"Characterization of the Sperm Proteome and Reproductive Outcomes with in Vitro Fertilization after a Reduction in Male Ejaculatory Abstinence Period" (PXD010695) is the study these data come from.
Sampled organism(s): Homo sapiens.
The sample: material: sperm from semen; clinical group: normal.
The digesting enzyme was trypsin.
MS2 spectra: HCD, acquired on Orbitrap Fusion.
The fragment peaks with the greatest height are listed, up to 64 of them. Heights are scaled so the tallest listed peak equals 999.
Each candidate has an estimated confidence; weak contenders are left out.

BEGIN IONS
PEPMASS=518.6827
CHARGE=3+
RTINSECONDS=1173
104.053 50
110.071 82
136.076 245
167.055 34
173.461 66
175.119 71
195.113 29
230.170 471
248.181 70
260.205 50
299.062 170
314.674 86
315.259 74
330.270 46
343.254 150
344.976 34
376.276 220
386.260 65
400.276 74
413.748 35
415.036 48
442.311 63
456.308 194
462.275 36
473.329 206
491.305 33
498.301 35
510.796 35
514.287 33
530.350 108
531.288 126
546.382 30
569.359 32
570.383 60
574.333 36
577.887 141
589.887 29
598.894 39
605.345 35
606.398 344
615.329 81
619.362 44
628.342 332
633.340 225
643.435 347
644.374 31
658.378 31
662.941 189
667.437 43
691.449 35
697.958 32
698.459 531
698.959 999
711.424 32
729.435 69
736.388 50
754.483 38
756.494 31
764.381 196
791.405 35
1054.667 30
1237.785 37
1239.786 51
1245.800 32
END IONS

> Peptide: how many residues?
The peptide is 9 residues long.

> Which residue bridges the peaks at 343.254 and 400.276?
Peak-to-peak difference 57.022; matches glycine (G), residue mass 57.021.

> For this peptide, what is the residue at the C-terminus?
Lysine, K.

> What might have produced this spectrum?
1. [+229.1629]-LGPGK[+229.1629]PGLK[+229.1629]: 0.98

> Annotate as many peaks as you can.
tag ion 230.170; a1 315.259; b1 343.254; y1 376.276; b2 400.276; b5^2 456.308; y3 546.382; int. GPGK[+229.1629] 569.359; y7^2 577.887; b8^2 589.887; y8^2 606.398; y4 643.435